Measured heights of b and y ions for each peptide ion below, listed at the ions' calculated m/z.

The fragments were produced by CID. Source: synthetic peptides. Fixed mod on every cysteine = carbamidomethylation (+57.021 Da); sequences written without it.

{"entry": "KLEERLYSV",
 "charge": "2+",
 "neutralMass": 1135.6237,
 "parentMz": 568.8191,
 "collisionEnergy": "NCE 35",
 "masses": [205.118, 242.186, 250.639, 368.182, 371.229, 383.708, 385.232, 466.764, 481.266, 500.271, 504.772, 510.280, 637.367, 656.373, 766.409, 769.457, 895.452, 932.520, 1008.536, 1019.552],
 "heights": [0.10, 0.08, 0.04, 0.04, 0.13, 0.01, 0.02, 0.58, 0.02, 0.03, 0.02, 0.27, 0.15, 0.07, 0.41, 0.09, 1.00, 0.15, 0.94, 0.04],
 "ann": ["y2", "b2", "b4(2+)", "y3", "b3", "y6(2+)", "b6(2+)", "b7(2+)", "y4", "b4", "y8(2+)", "b8(2+)", "y5", "b5", "y6", "b6", "y7", "b7", "y8", "b8"]}

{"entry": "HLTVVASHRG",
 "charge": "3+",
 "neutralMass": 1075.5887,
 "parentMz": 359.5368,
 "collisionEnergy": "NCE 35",
 "masses": [185.103, 228.619, 232.140, 251.150, 264.138, 275.671, 311.190, 313.672, 352.198, 354.706, 369.199, 413.730, 423.235, 451.266, 456.231, 470.272, 527.268, 550.335, 621.372, 626.337],
 "heights": [0.10, 0.37, 0.06, 0.16, 0.52, 0.10, 0.10, 0.27, 0.05, 0.02, 0.33, 0.25, 0.04, 0.94, 0.88, 0.26, 1.00, 0.69, 0.15, 0.06],
 "ann": ["y3(2+)", "y4(2+)", "y2", "b2", "y5(2+)", "b5(2+)", "b6(2+)", "y6(2+)", "b3", "b7(2+)", "y3", "y8(2+)", "b8(2+)", "b4", "y4", "y9(2+)", "y5", "b5", "b6", "y6"]}

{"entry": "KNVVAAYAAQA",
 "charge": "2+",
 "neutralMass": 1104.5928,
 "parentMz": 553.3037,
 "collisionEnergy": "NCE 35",
 "masses": [218.114, 243.145, 289.151, 342.214, 360.188, 373.713, 409.232, 441.282, 444.751, 508.780, 512.319, 523.251, 583.356, 594.288, 665.325, 746.420, 764.394, 817.457, 888.494],
 "heights": [0.12, 0.01, 0.07, 0.06, 0.18, 0.08, 0.25, 0.22, 0.58, 1.00, 0.24, 0.35, 0.47, 0.14, 0.17, 0.57, 0.06, 0.40, 0.41],
 "ann": ["y2", "b2", "y3", "b3", "y4", "b7(2+)", "b8(2+)", "b4", "b9(2+)", "b10(2+)", "b5", "y5", "b6", "y6", "y7", "b7", "y8", "b8", "b9"]}

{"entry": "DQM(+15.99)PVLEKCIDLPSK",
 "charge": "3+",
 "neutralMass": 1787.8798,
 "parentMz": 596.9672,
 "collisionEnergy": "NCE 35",
 "masses": [244.093, 331.198, 391.128, 416.715, 444.282, 480.763, 488.181, 545.284, 559.309, 587.249, 601.826, 615.797, 651.360, 672.393, 673.310, 699.887, 700.333, 773.404, 829.376, 832.423],
 "heights": [0.13, 0.02, 0.11, 0.03, 0.15, 0.04, 0.01, 0.06, 0.14, 0.04, 0.01, 0.03, 0.02, 0.03, 0.12, 0.65, 0.65, 1.00, 0.03, 0.05],
 "ann": ["b2", "y3", "b3", "y7(2+)", "y4", "y8(2+)", "b4", "y9(2+)", "y5", "b5", "y10(2+)", "b10(2+)", "y11(2+)", "y6", "b11(2+)", "y12(2+)", "b6", "y13(2+)", "b7", "y7"]}

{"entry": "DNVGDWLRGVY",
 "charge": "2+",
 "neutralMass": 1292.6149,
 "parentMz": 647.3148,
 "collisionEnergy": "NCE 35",
 "masses": [230.077, 304.182, 329.146, 338.171, 386.167, 397.221, 483.246, 494.272, 501.194, 507.244, 532.780, 556.778, 589.801, 607.356, 687.273, 793.436, 800.357, 908.462, 956.458, 965.484, 1064.552],
 "heights": [0.40, 0.03, 0.29, 0.73, 0.06, 0.03, 0.11, 1.00, 0.16, 0.03, 0.30, 0.05, 0.62, 0.51, 0.14, 0.36, 0.30, 0.19, 0.32, 1.00, 0.19],
 "ann": ["b2", "y5(2+)", "b3", "y3", "b4", "y6(2+)", "y8(2+)", "y4", "b5", "b9(2+)", "y9(2+)", "b10(2+)", "y10(2+)", "y5", "b6", "y6", "b7", "y7", "b8", "y8", "y9"]}

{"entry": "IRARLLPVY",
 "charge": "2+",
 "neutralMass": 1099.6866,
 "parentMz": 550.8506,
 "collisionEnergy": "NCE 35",
 "masses": [182.081, 249.169, 270.192, 281.150, 305.711, 341.230, 362.253, 378.202, 380.739, 410.779, 460.314, 491.286, 494.309, 497.331, 610.415, 723.499, 760.472, 831.509, 919.620],
 "heights": [0.27, 0.21, 0.12, 0.09, 0.18, 0.09, 0.39, 0.58, 0.06, 0.36, 1.00, 0.18, 0.15, 0.18, 0.06, 0.18, 0.09, 0.52, 0.18],
 "ann": ["y1", "b4(2+)", "b2", "y2", "b5(2+)", "b3", "b6(2+)", "y3", "y6(2+)", "b7(2+)", "b8(2+)", "y4", "y8(2+)", "b4", "b5", "b6", "y6", "y7", "b8"]}

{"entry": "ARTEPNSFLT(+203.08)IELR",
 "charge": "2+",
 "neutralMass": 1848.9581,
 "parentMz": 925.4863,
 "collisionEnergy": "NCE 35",
 "masses": [288.203, 329.193, 417.246, 452.220, 458.236, 530.330, 547.808, 555.289, 660.825, 669.331, 717.367, 756.363, 781.888, 811.917, 834.457, 838.430, 889.968, 903.432, 947.541, 1016.516, 1094.609, 1181.641, 1295.684, 1320.643, 1392.737, 1433.727, 1521.780, 1562.770, 1622.827, 1675.854],
 "heights": [0.23, 0.03, 0.03, 0.01, 0.49, 0.15, 0.01, 0.03, 0.05, 0.08, 0.05, 0.13, 0.03, 0.08, 0.01, 0.01, 0.19, 0.67, 0.03, 0.07, 0.01, 0.15, 0.05, 0.25, 1.00, 0.08, 0.08, 0.86, 0.14, 0.34],
 "ann": ["y2", "b3", "y3", "b8(2+)", "b4", "y4", "y7(2+)", "b5", "b10(2+)", "b6", "b11(2+)", "b7", "b12(2+)", "y12(2+)", "y5", "b13(2+)", "y13(2+)", "b8", "y6", "b9", "y7", "y8", "y9", "b10", "y10", "b11", "y11", "b12", "y12", "b13"]}

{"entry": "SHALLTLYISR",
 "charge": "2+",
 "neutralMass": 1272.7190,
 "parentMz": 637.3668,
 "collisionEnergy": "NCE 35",
 "masses": [225.098, 262.151, 296.135, 375.235, 376.719, 409.219, 522.303, 538.298, 593.851, 623.351, 651.382, 736.435, 752.430, 865.514, 899.499, 978.598, 1012.583, 1049.635, 1099.615],
 "heights": [0.35, 0.05, 0.39, 0.09, 0.01, 0.29, 0.41, 0.34, 0.14, 0.14, 0.25, 0.14, 0.88, 0.72, 0.10, 0.58, 0.09, 1.00, 0.03],
 "ann": ["b2", "y2", "b3", "y3", "y6(2+)", "b4", "b5", "y4", "y10(2+)", "b6", "y5", "b7", "y6", "y7", "b8", "y8", "b9", "y9", "b10"]}